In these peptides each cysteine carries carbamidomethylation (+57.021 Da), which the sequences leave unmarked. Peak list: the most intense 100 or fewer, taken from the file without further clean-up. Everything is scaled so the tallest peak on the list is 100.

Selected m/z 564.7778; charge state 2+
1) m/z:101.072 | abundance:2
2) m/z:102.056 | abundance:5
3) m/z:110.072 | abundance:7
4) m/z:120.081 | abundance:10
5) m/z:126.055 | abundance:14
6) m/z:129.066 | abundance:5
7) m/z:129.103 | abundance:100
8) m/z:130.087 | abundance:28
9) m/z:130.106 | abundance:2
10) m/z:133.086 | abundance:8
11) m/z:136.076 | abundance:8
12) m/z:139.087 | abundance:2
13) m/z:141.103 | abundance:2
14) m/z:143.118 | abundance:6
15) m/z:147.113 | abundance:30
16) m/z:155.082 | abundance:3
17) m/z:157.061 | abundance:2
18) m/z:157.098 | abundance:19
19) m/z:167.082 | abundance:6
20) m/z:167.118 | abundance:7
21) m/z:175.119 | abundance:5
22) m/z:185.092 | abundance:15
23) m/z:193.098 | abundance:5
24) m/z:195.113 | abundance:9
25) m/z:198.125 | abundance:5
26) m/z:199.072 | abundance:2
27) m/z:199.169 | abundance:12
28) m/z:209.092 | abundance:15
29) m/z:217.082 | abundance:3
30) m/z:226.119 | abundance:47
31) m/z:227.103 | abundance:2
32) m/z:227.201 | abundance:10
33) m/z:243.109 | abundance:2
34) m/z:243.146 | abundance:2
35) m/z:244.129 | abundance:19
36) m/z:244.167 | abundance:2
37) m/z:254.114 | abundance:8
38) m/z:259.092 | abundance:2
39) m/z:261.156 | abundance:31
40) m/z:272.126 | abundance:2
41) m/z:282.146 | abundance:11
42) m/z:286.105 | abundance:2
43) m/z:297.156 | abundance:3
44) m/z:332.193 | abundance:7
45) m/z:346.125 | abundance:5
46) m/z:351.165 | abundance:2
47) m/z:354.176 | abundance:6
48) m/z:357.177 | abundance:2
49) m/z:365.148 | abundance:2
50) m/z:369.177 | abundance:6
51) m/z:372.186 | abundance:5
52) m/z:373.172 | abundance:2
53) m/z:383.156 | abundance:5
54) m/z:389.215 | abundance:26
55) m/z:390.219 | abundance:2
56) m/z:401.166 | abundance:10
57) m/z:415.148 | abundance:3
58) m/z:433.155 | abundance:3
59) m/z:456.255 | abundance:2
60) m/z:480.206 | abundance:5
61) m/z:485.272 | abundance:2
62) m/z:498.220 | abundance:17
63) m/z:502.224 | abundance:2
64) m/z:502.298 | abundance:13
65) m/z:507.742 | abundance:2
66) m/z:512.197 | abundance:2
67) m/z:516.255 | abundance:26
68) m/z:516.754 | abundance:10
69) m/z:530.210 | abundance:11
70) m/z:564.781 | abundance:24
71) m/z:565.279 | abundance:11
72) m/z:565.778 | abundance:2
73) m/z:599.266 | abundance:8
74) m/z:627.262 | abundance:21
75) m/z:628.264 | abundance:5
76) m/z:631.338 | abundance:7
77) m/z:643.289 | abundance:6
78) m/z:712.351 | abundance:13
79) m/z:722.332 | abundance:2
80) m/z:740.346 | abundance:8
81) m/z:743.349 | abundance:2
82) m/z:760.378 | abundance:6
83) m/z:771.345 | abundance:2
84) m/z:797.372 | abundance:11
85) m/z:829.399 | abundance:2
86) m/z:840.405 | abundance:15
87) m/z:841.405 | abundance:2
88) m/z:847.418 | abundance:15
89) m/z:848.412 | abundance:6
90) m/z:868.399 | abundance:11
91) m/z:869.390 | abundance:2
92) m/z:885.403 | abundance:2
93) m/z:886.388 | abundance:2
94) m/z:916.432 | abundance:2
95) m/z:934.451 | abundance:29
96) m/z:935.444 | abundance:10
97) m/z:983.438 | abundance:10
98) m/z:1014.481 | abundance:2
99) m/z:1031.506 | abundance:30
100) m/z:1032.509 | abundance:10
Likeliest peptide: PPSSEELGANK
Confidence: 0.90
Mods: none; Elemental formula: C47H77N13O19; Monoisotopic mass: 1127.5459 Da; Mass error: -4.3 ppm; Intensity explained: 73%; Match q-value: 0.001
What each peak is: 101.072 -> int. GA-28; 102.056 -> immonium E; 129.066 -> int. GA; 129.103 -> y1-18; 130.087 -> y1-17; 130.106 -> y1-18 13C; 147.113 -> y1; 157.098 -> int. PS-28; 167.082 -> int. PS-18; 167.118 -> a2; 185.092 -> int. PS; 195.113 -> b2; 199.072 -> int. SE-18; 217.082 -> int. SE; 243.109 -> int. GAN; 243.146 -> y2-18; 244.129 -> y2-17; 254.114 -> int. PSS-18; 259.092 -> int. EE; 261.156 -> y2; 272.126 -> int. PSS; 282.146 -> b3; 332.193 -> y3; 346.125 -> int. SEE; 351.165 -> b4-18; 369.177 -> b4; 372.186 -> y4-17; 389.215 -> y4; 390.219 -> y4 13C; 401.166 -> int. PSSE; 433.155 -> int. SSEE; 480.206 -> b5-18; 485.272 -> y5-17; 498.220 -> b5; 502.298 -> y5; 507.742 -> y10-17(2+); 516.255 -> y10(2+); 516.754 -> y10(2+) 13C; 530.210 -> int. PSSEE; 564.781 -> parent(2+); 565.279 -> parent(2+) 13C; 565.778 -> parent(2+) 13C2; 599.266 -> a6; 627.262 -> b6; 628.264 -> b6 13C; 631.338 -> y6; 712.351 -> a7; 722.332 -> b7-18; 740.346 -> b7; 760.378 -> y7; 797.372 -> b8; 829.399 -> y8-18; 847.418 -> y8; 868.399 -> b9; 916.432 -> y9-18; 934.451 -> y9; 1014.481 -> y10-17; 1031.506 -> y10; 1032.509 -> y10 13C

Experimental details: Taxon: Canis lupus familiaris. Sample conditions: material: serum; extract: SCX elution 100 mM NH4HCO3. Protein cleavage by trypsin. Analysis was carried out on Q Exactive.